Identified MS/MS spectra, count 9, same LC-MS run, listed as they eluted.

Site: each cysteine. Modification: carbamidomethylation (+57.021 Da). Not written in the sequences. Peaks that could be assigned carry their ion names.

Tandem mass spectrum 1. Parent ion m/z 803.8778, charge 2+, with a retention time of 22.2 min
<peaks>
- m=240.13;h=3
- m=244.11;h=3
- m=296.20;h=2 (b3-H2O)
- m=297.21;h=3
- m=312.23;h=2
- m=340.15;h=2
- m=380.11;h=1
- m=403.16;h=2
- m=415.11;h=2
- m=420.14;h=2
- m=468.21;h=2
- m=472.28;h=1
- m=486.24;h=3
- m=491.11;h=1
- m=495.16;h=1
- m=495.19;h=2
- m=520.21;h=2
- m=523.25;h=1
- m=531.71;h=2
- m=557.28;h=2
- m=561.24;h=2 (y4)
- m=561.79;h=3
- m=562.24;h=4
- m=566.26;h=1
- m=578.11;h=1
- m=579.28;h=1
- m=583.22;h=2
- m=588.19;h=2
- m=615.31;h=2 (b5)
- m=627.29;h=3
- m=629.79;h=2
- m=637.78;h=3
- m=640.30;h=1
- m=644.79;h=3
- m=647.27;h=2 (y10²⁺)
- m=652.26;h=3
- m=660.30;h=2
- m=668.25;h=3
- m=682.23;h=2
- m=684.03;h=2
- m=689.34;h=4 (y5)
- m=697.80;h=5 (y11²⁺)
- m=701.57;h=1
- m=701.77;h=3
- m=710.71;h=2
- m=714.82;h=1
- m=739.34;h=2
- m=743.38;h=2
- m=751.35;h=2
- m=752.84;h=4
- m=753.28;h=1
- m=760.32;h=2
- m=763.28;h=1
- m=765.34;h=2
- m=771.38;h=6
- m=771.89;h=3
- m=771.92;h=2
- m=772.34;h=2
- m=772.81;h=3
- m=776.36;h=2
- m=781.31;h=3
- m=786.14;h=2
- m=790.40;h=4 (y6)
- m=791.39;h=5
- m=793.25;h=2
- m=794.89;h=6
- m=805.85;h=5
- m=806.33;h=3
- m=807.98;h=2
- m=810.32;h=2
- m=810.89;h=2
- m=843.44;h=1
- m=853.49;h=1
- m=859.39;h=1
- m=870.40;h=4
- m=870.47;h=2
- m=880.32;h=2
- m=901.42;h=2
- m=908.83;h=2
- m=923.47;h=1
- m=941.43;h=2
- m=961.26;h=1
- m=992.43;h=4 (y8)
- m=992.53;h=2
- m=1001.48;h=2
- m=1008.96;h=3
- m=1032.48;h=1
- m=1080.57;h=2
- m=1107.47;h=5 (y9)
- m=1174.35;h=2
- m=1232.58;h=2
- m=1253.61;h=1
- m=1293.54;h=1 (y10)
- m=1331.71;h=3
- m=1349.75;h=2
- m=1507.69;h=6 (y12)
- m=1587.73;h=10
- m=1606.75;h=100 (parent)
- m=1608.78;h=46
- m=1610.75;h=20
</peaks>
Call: VLTWDSDTKPECR - 90%

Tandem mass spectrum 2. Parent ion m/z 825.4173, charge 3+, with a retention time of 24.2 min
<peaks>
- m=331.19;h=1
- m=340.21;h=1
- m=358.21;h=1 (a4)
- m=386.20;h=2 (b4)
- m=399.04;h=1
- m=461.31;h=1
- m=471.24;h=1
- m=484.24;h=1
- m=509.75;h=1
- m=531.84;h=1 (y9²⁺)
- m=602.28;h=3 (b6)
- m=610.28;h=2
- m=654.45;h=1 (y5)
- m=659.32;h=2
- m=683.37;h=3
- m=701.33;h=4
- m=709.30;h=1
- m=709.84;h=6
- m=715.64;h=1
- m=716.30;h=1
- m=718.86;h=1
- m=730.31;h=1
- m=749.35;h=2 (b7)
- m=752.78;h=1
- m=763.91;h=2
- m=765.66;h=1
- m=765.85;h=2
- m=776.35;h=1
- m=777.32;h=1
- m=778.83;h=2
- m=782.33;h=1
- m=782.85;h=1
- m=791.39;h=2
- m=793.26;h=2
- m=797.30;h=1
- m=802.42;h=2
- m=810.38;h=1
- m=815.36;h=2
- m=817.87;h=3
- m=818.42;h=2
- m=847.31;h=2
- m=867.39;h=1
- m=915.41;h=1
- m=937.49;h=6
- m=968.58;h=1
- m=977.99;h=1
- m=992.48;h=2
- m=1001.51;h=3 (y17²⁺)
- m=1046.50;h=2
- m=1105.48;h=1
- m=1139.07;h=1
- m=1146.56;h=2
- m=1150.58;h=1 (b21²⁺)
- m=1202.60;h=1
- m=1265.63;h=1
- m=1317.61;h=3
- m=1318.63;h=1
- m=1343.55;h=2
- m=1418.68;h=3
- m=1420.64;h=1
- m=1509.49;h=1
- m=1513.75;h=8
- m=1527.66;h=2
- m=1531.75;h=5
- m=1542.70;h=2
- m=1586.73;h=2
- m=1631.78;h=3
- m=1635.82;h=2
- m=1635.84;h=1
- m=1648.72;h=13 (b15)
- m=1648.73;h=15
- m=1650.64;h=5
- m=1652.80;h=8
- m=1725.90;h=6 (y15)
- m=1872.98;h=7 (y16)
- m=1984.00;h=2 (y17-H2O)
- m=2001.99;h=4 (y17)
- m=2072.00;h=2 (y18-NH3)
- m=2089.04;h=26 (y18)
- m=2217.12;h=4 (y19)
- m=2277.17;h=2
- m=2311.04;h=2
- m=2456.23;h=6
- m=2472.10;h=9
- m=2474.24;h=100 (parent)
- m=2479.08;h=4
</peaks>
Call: AEGKSEFAENDAYVHATPLIRR - 90%

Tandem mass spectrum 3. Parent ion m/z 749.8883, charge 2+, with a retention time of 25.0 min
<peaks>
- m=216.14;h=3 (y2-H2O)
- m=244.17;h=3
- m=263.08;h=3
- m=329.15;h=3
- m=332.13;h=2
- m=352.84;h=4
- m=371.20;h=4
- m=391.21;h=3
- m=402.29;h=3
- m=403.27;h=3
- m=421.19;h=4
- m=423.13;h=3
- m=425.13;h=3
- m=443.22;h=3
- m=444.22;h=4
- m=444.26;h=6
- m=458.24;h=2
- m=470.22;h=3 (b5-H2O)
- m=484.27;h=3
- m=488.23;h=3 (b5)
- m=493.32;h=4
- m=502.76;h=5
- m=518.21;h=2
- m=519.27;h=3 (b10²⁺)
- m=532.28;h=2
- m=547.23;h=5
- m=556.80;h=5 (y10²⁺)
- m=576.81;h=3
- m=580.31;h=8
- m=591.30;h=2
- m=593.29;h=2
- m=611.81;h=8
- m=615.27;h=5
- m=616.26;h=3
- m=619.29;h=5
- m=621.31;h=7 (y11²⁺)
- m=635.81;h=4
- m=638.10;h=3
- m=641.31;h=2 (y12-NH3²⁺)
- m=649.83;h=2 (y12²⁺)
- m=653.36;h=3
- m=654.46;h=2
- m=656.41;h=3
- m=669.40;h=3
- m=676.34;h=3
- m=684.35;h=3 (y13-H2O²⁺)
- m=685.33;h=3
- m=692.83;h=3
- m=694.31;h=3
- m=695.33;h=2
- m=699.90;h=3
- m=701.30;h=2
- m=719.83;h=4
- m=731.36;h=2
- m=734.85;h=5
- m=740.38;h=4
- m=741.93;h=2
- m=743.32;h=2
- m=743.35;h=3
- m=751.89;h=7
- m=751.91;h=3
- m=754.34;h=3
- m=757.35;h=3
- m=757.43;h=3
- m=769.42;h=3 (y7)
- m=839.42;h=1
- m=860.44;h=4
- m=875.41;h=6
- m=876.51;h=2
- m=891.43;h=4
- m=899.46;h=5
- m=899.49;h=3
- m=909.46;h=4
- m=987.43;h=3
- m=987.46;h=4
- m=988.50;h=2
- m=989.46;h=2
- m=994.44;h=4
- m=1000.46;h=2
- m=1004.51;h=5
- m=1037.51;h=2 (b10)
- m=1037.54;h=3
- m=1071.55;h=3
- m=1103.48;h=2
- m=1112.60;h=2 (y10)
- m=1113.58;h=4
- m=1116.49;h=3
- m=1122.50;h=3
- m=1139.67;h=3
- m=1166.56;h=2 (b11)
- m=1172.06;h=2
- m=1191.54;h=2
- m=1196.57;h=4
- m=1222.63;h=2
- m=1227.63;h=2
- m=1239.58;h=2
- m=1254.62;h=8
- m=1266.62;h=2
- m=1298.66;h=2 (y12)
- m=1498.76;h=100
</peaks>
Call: LSGETLEHAVEVSK - 90%

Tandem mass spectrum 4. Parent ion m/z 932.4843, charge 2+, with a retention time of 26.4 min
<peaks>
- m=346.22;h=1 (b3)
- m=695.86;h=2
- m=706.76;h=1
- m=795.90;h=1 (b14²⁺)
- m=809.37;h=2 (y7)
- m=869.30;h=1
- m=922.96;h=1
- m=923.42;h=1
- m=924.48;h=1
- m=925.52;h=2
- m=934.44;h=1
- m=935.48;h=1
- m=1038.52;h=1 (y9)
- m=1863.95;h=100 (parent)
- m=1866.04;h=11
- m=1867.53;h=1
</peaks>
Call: VVFEHITTKDAADYVR - 90%

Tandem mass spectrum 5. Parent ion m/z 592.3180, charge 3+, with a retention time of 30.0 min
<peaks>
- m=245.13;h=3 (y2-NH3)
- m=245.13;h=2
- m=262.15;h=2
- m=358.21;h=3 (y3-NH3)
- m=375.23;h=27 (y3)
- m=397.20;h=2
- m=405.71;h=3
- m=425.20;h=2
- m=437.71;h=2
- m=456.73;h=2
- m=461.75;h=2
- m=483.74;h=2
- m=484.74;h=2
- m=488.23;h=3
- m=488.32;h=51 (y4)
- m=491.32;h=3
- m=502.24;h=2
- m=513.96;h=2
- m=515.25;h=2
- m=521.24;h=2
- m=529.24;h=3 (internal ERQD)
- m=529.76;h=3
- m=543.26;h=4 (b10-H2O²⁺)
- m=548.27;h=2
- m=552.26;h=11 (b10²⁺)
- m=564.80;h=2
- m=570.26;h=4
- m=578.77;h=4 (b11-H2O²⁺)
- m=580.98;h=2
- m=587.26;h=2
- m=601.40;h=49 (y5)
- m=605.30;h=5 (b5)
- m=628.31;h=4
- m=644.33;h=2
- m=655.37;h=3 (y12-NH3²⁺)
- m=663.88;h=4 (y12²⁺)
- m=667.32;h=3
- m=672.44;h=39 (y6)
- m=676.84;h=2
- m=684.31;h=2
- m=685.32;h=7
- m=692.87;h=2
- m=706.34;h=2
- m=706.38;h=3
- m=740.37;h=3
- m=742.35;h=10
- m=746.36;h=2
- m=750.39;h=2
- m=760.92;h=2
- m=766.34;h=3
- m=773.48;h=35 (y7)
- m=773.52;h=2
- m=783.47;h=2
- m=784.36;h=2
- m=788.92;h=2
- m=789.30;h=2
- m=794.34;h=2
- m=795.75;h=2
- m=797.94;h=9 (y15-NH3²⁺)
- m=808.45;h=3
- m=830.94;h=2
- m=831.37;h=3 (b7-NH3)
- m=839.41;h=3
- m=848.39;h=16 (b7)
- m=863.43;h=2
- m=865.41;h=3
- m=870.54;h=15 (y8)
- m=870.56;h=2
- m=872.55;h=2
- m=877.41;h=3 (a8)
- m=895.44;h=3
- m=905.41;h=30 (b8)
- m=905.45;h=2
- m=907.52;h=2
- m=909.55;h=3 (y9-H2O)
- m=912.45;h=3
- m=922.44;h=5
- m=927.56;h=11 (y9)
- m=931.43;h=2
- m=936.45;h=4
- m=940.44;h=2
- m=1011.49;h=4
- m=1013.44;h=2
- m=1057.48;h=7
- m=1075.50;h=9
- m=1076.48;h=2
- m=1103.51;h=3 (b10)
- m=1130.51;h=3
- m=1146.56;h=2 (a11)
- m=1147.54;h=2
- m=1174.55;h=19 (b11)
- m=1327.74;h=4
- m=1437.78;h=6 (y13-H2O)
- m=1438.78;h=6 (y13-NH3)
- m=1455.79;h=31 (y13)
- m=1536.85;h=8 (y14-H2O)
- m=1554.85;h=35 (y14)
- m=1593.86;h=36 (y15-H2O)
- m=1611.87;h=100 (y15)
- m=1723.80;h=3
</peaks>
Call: YGVERQDGPTALILSR - 99%

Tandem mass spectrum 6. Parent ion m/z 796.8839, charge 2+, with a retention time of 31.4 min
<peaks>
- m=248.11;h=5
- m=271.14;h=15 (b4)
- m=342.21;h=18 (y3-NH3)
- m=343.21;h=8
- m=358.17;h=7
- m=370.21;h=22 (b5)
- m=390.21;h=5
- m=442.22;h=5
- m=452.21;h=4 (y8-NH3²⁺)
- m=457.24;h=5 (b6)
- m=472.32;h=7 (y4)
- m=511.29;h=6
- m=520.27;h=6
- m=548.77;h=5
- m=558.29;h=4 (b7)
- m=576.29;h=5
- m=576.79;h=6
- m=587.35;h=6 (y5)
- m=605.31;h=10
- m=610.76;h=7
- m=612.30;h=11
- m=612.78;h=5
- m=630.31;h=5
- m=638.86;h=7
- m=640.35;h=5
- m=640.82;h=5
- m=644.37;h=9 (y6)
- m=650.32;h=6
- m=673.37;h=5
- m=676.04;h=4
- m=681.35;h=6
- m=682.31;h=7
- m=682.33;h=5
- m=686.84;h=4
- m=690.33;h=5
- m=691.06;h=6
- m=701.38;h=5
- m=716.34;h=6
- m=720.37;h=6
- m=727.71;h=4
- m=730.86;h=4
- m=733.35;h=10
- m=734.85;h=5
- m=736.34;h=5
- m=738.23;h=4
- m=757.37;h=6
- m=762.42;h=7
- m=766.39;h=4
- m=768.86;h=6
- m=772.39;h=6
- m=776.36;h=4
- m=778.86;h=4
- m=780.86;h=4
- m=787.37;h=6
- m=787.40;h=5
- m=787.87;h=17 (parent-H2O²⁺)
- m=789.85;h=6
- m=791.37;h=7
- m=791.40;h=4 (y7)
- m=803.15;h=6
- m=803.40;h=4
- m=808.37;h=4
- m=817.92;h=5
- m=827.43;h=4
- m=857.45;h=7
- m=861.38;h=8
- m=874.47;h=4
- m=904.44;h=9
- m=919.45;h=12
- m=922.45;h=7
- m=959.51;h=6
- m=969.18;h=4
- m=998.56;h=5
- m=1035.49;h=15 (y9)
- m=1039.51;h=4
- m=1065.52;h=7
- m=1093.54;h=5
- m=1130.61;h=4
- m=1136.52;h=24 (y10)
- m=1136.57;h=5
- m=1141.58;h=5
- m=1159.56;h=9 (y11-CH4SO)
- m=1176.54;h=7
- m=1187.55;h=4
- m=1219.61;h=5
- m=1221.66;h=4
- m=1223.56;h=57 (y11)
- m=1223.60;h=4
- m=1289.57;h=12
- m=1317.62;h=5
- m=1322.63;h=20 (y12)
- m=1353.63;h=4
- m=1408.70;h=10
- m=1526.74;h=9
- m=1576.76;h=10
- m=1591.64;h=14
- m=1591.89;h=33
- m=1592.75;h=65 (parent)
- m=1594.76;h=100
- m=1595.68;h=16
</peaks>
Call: GAAAVSTDEM[+15.9949]GDIIAR - 99%

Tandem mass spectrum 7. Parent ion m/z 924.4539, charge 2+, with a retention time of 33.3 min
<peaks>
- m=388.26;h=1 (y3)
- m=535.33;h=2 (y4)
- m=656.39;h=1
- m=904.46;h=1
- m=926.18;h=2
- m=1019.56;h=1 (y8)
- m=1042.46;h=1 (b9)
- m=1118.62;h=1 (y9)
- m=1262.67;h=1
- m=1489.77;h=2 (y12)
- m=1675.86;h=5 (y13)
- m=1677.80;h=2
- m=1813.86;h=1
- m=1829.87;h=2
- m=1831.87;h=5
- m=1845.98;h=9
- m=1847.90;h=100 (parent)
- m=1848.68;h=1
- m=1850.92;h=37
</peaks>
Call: GDWQNEVNVRDFIQK - 90%

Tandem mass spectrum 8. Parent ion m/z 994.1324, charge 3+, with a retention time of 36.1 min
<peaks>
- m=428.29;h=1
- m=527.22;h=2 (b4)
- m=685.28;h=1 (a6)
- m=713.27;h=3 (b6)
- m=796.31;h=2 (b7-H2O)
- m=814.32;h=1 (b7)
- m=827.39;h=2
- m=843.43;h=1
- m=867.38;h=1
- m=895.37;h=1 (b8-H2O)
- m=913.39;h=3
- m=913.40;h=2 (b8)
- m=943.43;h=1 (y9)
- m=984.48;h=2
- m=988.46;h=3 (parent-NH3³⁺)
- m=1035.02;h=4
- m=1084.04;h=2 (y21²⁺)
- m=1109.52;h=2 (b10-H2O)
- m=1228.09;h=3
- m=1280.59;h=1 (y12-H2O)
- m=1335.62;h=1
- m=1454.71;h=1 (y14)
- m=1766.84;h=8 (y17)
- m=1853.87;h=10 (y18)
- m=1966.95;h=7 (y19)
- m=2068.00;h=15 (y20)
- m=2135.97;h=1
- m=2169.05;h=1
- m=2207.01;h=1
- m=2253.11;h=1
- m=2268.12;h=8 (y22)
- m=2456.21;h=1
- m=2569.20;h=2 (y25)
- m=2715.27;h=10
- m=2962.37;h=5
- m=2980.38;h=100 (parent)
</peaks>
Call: YTFDGETVTLSPSQGVNQLHGGPEGFDK - 90%

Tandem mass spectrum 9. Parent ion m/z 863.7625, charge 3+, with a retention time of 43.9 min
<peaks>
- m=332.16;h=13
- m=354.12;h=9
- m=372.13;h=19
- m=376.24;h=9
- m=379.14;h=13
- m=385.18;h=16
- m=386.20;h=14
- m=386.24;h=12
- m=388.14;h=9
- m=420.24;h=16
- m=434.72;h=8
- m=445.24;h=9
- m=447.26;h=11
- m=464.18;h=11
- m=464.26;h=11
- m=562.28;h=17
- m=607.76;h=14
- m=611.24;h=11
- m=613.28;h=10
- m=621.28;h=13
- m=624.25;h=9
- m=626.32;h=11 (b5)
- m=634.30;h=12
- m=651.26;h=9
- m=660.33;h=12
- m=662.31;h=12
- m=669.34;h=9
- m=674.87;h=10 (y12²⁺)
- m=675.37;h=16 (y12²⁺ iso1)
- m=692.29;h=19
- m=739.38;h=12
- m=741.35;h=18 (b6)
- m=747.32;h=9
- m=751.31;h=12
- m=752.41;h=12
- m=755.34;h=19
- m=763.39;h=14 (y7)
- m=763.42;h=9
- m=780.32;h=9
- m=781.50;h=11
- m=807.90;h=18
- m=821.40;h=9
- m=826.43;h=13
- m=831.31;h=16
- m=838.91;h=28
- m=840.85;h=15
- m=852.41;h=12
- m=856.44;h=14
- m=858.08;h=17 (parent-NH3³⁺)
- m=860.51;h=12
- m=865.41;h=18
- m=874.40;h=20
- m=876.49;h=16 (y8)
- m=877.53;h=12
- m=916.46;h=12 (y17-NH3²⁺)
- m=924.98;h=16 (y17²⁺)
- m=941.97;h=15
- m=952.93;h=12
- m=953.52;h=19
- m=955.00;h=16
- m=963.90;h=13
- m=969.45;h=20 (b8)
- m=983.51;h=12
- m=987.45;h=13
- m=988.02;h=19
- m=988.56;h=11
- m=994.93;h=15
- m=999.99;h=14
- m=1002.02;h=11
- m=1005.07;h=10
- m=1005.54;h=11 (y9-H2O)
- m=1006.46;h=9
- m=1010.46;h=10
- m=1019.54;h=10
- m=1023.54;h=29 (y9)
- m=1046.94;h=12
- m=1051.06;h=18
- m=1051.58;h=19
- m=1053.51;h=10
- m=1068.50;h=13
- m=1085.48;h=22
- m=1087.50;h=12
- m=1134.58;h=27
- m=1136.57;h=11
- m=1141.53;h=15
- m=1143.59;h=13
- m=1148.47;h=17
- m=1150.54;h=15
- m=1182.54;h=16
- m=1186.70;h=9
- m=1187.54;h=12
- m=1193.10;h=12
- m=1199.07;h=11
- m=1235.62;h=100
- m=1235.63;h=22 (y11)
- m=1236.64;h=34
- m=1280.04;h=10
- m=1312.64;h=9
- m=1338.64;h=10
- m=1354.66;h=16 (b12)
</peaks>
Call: IQQQQDIDNGTLPDFISETASIR - 90%

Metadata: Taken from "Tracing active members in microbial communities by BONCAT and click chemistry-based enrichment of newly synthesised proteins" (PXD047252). Species listed for the study: Saccharomyces cerevisiae and Escherichia coli str. K-12 substr. W3110. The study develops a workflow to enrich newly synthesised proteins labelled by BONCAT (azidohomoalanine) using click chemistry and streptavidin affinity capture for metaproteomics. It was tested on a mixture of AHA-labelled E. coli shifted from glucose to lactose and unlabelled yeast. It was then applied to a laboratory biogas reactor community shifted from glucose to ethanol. The sample: extract: newly synthesised protein eluate (amino acid-blocked streptavidin beads). Proteolysis: trypsin. Instrument: Bruker Daltonics timsTOF series.